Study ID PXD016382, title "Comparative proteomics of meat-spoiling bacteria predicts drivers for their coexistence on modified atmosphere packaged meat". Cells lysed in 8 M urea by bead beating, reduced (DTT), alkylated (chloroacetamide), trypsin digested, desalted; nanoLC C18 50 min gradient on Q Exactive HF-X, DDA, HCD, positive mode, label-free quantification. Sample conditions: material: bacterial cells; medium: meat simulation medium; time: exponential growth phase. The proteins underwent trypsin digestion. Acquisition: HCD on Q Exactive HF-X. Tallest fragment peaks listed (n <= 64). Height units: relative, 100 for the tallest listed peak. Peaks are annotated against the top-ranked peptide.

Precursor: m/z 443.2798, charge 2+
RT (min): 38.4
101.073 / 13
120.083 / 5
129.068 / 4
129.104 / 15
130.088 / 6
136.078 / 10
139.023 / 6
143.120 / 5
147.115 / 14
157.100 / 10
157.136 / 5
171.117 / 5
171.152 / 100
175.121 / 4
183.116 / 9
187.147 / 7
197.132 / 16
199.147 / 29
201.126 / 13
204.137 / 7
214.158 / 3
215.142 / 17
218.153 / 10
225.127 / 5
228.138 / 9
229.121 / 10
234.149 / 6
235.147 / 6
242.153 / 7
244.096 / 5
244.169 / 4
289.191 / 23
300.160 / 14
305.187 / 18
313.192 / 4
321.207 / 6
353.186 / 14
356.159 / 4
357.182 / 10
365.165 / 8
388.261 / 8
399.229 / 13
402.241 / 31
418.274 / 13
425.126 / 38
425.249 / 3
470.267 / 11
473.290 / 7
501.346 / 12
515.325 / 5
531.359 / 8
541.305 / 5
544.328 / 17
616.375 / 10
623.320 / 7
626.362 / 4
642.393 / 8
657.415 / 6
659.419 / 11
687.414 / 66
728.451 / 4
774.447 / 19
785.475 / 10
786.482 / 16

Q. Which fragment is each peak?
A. 147.115 [y1], 218.153 [y2], 289.191 [y3], 388.261 [y4], 501.346 [y5], 616.375 [y6], 687.414 [y7], 786.482 [y8], 199.147 [b2], 129.104 [y1-H2O], 130.088 [y1-NH3], 201.126 [y2-NH3], 171.152 [a2], 242.153 [internal VAA], 300.160 [internal ADL], 399.229 [internal VADL]

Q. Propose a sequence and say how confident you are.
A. VVADLVAAK
Match probability: 99%

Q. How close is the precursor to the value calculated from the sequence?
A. That is an error of +13.5 ppm, since the calculated m/z is 443.2738.

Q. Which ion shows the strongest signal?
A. m/z 171.152 is identified as a2, representing the first 2 residues (VV), charge 1+, minus CO.